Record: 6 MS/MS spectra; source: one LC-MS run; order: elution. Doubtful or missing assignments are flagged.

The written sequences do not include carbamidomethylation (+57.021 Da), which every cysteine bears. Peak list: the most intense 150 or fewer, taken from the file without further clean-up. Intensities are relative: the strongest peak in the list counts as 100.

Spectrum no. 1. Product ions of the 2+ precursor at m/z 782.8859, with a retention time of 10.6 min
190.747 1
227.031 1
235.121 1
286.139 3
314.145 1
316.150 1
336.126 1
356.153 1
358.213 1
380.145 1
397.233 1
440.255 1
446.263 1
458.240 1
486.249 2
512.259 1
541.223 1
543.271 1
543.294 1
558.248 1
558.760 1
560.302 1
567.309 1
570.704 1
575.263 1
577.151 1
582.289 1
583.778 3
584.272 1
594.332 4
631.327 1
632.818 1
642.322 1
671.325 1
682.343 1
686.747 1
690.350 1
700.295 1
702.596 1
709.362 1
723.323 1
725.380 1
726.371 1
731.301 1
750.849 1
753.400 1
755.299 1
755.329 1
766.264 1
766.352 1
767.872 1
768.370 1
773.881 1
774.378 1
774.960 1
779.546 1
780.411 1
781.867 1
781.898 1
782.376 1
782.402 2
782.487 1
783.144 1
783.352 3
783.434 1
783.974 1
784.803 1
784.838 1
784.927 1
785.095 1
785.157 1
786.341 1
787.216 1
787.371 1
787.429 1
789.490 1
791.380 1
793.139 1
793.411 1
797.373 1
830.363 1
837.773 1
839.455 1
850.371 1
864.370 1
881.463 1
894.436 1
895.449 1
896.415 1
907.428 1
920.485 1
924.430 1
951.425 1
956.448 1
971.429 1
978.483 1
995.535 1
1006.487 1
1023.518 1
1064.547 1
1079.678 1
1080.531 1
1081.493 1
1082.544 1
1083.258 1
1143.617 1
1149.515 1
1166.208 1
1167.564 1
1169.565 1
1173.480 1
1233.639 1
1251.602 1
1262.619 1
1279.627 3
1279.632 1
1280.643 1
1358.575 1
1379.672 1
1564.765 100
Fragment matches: 594.332 -> y5, 709.362 -> y6, 780.411 -> y7, 894.436 -> y8, 583.778 -> y11²⁺, 1279.627 -> y12, 725.380 -> y14²⁺, 286.139 -> b3, 486.249 -> b5, 543.271 -> b6, 671.325 -> b7, 971.429 -> b10, 1149.515 -> y11-NH3, 575.263 -> y11-NH3²⁺, 1262.619 -> y12-NH3, 631.327 -> y12-H2O²⁺, 773.881 -> precursor-H2O²⁺, 774.378 -> precursor-NH3²⁺, 1564.765 -> precursor
Top hit: DAVLSGQNADGSFRK
Est. probability: 90%
Mass error: -4.4 ppm | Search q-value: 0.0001 | From protein: Terpene cyclase/mutase family protein (Amuc_1123, B2UR64) | Observed mass: 1563.757 Da

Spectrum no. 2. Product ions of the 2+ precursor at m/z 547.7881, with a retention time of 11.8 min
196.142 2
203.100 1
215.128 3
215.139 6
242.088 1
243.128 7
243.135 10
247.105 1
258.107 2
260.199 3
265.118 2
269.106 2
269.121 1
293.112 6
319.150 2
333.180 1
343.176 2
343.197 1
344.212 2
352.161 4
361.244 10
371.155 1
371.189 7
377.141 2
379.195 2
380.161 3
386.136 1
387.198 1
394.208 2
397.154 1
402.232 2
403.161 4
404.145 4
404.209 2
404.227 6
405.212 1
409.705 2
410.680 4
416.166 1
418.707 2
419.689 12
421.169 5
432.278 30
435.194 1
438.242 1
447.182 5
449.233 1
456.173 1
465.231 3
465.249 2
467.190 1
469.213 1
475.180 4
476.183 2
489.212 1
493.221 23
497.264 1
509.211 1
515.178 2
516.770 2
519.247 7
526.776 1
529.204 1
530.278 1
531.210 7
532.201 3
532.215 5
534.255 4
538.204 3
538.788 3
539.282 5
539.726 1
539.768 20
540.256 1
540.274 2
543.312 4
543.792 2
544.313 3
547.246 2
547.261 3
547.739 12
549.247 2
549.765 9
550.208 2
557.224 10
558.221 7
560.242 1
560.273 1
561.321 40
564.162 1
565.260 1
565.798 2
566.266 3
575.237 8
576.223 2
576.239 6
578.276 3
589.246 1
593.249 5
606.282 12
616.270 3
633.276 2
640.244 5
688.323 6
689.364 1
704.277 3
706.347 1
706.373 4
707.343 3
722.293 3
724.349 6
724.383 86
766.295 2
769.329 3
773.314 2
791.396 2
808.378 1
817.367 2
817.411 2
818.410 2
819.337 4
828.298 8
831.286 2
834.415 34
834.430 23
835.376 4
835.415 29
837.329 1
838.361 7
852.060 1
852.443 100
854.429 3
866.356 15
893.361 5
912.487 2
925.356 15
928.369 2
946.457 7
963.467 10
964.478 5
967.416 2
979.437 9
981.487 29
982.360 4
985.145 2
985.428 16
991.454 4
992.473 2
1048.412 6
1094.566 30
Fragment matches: 260.199 -> y2, 361.244 -> y3, 432.278 -> y4, 561.321 -> y5, 724.383 -> y6, 852.443 -> y7, 981.487 -> y8, 243.135 -> b2, 371.189 -> b3, 534.255 -> b4, 835.376 -> b7, 344.212 -> y3-NH3, 543.312 -> y5-H2O, 706.373 -> y6-H2O, 834.430 -> y7-H2O, 963.467 -> y8-H2O, 817.367 -> b7-H2O, 215.139 -> a2, 343.197 -> a3, 538.788 -> precursor-H2O²⁺, 539.282 -> precursor-NH3²⁺, 1094.566 -> precursor, 258.107 -> EQ internal, 265.118 -> YE-CO internal, 293.112 -> YE internal, 403.161 -> EQY-H2O internal, 421.169 -> EQY internal, 550.208 -> EQYE internal, 544.313 -> y5-H2O 13C, 964.478 -> y8-H2O 13C
Top hit: LEQYEATLK
Est. probability: 99%
Mass error: -3.6 ppm | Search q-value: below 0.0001 | From protein: Efflux transporter, RND family, MFP subunit (Amuc_2041, B2UP80) | Observed mass: 1093.562 Da

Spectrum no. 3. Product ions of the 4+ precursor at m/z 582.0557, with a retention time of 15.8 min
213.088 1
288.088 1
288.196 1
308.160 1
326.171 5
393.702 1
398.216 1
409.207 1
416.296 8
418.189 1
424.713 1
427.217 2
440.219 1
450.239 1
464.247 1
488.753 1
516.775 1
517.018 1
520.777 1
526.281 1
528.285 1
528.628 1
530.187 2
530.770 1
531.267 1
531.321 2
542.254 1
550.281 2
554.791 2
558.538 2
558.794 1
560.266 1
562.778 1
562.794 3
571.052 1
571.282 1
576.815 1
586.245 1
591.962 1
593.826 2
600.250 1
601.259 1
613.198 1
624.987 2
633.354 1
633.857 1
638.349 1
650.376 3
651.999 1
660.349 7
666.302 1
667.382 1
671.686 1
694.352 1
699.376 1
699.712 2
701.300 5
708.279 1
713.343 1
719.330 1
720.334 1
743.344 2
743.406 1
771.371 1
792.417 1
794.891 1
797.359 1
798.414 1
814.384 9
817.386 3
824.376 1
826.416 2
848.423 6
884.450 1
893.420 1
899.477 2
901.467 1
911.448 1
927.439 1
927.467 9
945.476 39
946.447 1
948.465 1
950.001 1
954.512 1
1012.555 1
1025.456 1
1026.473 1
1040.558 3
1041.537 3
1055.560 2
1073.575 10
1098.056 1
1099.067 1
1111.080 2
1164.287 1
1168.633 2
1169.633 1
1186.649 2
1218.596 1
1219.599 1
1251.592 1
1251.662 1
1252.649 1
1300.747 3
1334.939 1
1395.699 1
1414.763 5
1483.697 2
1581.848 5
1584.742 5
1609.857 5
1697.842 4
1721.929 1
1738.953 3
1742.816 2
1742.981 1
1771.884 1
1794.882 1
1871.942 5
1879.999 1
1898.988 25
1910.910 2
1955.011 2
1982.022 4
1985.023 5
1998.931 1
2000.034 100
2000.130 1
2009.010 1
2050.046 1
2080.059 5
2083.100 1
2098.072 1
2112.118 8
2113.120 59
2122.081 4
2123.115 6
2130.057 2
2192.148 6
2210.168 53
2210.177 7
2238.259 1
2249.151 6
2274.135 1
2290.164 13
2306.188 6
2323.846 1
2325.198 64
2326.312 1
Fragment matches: 416.296 -> y3, 531.321 -> y4, 848.423 -> y7, 424.713 -> y7²⁺, 945.476 -> y8, 1073.575 -> y9, 1186.649 -> y10, 593.826 -> y10²⁺, 650.376 -> y11²⁺, 1414.763 -> y12, 743.406 -> y13²⁺, 528.285 -> y14³⁺, 1738.953 -> y15, 1898.988 -> y16, 950.001 -> y16²⁺, 2000.034 -> y17, 2113.120 -> y18, 2210.177 -> y19, 213.088 -> b2, 326.171 -> b3, 427.217 -> b4, 743.344 -> b6, 911.448 -> b8, 1026.473 -> b9, 1252.649 -> b11, 1794.882 -> b16, 927.467 -> y8-H2O, 464.247 -> y8-H2O²⁺, 1055.560 -> y9-H2O, 1168.633 -> y10-H2O, 699.376 -> y12-NH3²⁺, 1721.929 -> y15-NH3, 1982.022 -> y17-H2O, 2192.148 -> y19-H2O, 308.160 -> b3-H2O, 409.207 -> b4-H2O, 893.420 -> b8-H2O, 946.447 -> b17-H2O²⁺, 2325.198 -> precursor, 418.189 -> TCR internal, 530.187 -> PGMED internal, 531.267 -> ITCR internal, 1169.633 -> y10-H2O 13C
Top hit: DPITCRPADLIKPGMEDLRK
Est. probability: 98%
Mass error: -1.9 ppm | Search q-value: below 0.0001 | From protein: Methylmalonyl-CoA carboxytransferase (Amuc_2034, B2UP73) | Observed mass: 2324.194 Da

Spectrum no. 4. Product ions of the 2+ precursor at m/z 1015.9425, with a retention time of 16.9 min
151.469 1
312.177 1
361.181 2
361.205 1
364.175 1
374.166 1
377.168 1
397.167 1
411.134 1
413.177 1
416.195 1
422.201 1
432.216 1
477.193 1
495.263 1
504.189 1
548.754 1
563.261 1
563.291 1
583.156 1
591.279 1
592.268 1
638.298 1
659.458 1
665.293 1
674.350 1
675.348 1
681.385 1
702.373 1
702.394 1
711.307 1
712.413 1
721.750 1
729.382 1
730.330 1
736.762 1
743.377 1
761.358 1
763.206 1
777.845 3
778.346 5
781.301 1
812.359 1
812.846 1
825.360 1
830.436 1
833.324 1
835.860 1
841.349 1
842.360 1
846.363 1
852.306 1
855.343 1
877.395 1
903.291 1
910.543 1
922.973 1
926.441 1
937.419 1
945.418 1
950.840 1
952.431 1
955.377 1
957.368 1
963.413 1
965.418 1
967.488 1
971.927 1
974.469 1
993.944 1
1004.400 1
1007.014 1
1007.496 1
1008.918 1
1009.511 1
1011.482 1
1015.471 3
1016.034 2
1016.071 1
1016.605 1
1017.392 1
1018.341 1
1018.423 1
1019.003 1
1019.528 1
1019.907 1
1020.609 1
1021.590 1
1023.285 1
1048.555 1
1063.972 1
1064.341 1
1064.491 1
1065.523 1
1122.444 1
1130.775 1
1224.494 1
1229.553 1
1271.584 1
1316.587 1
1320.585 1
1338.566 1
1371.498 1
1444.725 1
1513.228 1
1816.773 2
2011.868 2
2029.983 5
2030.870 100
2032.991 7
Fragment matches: 361.181 -> y3, 432.216 -> y4, 674.350 -> y6, 963.413 -> y8, 1320.585 -> y11, 777.845 -> y13²⁺, 1816.773 -> y15, 477.193 -> b4, 711.307 -> b6, 955.377 -> b8, 835.860 -> b14²⁺, 945.418 -> y8-H2O, 2030.870 -> precursor, 778.346 -> y13²⁺ 13C
Top hit: VDFDPHEDICEEIAEGR
Est. probability: 60%
Observed mass: 2029.870 Da

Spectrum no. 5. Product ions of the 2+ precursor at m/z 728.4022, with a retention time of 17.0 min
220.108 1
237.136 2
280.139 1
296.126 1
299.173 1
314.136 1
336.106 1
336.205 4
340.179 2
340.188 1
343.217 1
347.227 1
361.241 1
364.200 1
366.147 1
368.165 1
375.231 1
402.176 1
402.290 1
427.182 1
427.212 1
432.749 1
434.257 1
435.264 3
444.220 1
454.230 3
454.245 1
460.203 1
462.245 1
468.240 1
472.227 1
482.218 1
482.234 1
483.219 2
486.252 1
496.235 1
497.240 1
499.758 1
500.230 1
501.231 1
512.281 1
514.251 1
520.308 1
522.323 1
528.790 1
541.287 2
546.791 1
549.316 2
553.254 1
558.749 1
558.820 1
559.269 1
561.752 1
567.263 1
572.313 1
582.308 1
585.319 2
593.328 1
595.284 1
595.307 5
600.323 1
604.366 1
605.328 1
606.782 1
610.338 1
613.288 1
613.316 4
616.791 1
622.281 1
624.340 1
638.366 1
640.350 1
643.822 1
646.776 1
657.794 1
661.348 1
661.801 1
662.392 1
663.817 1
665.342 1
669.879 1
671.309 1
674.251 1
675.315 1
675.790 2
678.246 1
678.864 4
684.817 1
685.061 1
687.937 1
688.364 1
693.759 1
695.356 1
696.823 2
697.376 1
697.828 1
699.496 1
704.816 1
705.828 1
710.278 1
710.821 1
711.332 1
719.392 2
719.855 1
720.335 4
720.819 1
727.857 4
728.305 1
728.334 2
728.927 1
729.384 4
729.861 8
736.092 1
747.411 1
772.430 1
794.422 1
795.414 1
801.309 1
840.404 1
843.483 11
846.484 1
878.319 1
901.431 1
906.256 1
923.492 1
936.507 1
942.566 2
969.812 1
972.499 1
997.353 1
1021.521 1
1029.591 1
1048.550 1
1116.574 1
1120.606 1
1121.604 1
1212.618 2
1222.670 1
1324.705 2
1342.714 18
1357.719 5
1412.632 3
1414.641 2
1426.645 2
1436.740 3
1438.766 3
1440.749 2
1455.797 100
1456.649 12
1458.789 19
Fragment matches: 375.231 -> y3, 593.328 -> y5, 794.422 -> y7, 454.245 -> y8²⁺, 1021.521 -> y9, 1120.606 -> y10, 610.338 -> y11²⁺, 678.864 -> y12²⁺, 237.136 -> b2, 336.205 -> b3, 435.264 -> b4, 549.316 -> b5, 662.392 -> b6, 541.287 -> b10²⁺, 719.392 -> precursor-H2O²⁺, 1455.797 -> precursor, 1121.604 -> y10 13C
Top hit: VHVVNINSAFLDK
Est. probability: 90%
Mass error: +1.2 ppm | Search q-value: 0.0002 | From protein: Lipolytic protein G-D-S-L family (Amuc_0125, B2ULS5) | Observed mass: 1454.790 Da

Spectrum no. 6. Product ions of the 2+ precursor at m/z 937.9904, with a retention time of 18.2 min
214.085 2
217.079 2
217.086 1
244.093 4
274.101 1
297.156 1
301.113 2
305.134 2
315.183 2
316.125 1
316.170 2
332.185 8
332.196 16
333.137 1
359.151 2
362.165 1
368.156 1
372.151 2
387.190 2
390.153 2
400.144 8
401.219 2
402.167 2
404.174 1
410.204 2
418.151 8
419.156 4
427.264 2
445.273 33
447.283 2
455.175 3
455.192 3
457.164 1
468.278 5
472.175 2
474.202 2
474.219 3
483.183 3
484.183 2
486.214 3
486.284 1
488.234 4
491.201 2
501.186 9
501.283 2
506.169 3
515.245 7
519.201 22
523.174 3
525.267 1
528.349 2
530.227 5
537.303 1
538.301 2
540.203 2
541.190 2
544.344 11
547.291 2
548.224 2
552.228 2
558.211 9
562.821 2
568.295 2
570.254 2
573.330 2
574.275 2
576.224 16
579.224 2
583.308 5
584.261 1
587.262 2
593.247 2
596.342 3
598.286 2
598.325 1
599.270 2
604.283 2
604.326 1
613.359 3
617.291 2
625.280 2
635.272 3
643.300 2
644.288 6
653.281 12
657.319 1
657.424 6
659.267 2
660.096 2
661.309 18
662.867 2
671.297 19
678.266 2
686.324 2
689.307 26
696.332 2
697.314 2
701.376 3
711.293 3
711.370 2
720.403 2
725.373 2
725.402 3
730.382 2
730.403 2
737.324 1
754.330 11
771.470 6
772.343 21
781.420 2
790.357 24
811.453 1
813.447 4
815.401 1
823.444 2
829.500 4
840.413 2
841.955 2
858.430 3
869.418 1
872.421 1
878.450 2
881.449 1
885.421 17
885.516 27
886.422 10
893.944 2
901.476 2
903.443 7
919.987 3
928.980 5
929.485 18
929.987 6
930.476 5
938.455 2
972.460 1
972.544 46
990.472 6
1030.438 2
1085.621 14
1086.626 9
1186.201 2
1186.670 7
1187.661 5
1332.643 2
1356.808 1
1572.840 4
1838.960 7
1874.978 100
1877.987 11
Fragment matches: 332.196 -> y3, 445.273 -> y4, 544.344 -> y5, 657.424 -> y6, 771.470 -> y7, 885.516 -> y9, 972.544 -> y10, 1085.621 -> y11, 1186.670 -> y12, 1572.840 -> y16, 418.151 -> b5, 519.201 -> b6, 576.224 -> b7, 689.307 -> b8, 790.357 -> b9, 903.443 -> b10, 990.472 -> b11, 427.264 -> y4-H2O, 811.453 -> y8-NH3, 720.403 -> y15-H2O²⁺, 813.447 -> y17-H2O²⁺, 841.955 -> y18-H2O²⁺, 214.085 -> b3-H2O, 400.144 -> b5-H2O, 501.186 -> b6-H2O, 558.211 -> b7-H2O, 671.297 -> b8-H2O, 772.343 -> b9-H2O, 885.421 -> b10-H2O, 972.460 -> b11-H2O, 661.309 -> a8, 928.980 -> precursor-H2O²⁺, 929.485 -> precursor-NH3²⁺, 1874.978 -> precursor, 244.093 -> GAD internal, 274.101 -> DTG internal, 316.125 -> SGGN internal, 419.156 -> b5 13C, 886.422 -> b10-H2O 13C, 929.987 -> precursor-NH3²⁺ 13C, 1086.626 -> y11 13C
Top hit: SSGADTGLTISGGNLVLQGK
Est. probability: 99%
Mass error: -4.4 ppm | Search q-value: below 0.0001 | From protein: Outer membrane autotransporter barrel domain protein (Amuc_0584, B2UPE4) | Observed mass: 1873.966 Da

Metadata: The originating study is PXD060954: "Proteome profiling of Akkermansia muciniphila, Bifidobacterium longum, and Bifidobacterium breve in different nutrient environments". Organism: Akkermansia muciniphila ATCC BAA-835. Protein cleavage by trypsin. Spectra were acquired on timsTOF Pro.